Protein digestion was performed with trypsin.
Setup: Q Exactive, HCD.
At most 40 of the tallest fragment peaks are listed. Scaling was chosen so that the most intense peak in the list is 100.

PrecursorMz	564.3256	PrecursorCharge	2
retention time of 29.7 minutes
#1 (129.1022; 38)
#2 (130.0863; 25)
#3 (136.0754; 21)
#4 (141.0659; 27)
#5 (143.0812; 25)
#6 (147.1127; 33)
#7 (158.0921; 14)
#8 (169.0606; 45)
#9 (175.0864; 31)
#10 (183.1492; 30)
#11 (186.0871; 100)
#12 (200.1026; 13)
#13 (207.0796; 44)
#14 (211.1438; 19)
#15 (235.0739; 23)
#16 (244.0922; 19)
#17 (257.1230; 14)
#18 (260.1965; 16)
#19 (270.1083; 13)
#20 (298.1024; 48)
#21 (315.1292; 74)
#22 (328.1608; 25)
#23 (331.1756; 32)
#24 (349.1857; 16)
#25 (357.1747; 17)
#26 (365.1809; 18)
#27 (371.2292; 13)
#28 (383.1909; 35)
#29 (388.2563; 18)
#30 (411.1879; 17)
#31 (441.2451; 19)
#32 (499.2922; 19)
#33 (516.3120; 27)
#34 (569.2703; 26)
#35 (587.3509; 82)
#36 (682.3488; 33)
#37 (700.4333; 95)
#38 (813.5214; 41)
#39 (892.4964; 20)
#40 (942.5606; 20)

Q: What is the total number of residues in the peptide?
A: Residue count: 10.

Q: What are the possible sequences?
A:
#1 ANELLAQQLK - 0.99

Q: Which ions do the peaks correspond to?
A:
| m/z | ion |
|---|---|
| 186.09 | b2 |
| 700.43 | y6 |
| 587.35 | y5 |
| 315.13 | b3 |
| 298.10 | b3-NH3 |
| 169.06 | b2-NH3 |
| 813.52 | y7 |
| 129.10 | y1-H2O |
| 147.11 | y1 |
| 516.31 | y4 |
| 328.16 | int AQQ |
| 130.09 | y1-NH3 |
| 942.56 | y8 |
| 499.29 | y4-NH3 |
| 441.25 | int LAQQ |
| 244.09 | int NE |
| 388.26 | y3 |
| 357.17 | int NEL |
| 411.19 | b4-NH3 |
| 260.20 | y2 |
| 257.12 | int QQ |
| 158.09 | a2 |
| 200.10 | int AQ |
| 371.23 | y3-NH3 |

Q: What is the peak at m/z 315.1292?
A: At m/z 315.1292: b3, corresponding to the first 3 residues (ANE), charge 1+.

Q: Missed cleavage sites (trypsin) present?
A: The peptide contains none.

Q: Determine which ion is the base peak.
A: The ion b2 accounts for m/z 186.0871: the first 2 residues (AN), charge 1+.